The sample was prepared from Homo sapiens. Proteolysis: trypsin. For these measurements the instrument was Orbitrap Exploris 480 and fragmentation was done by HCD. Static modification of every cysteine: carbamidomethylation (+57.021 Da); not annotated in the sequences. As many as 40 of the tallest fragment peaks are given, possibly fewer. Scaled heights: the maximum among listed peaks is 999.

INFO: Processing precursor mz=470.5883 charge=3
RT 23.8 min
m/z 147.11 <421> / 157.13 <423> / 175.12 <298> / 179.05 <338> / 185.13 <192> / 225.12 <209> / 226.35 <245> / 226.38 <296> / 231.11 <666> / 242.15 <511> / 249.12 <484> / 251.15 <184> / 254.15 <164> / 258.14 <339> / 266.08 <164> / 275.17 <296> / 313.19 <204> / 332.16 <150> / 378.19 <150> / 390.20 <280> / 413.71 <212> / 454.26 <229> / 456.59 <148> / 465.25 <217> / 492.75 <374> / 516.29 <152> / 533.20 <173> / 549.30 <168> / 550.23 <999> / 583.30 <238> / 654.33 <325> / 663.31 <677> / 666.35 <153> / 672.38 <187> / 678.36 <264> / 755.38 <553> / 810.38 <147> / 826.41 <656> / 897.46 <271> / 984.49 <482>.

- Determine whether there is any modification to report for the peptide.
  No.

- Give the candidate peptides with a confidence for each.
  LQALSAATAEHAAR
Confidence: high, 99%

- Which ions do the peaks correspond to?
  755.38: y7; 242.15: b2; 984.49: y10; 492.75: y10 2+; 654.33: y6; 175.12: y1; 897.46: y9; 583.30: y5; 413.71: y8 2+; 225.12: b2-NH3; 313.19: b3; 378.19: y7 2+
Probably mixed in: EFLCDQK/2 at m/z 470.22, with 147.11: y1; 275.17: y2; 390.20: y3; 550.23: y4; 663.31: y5; 810.38: y6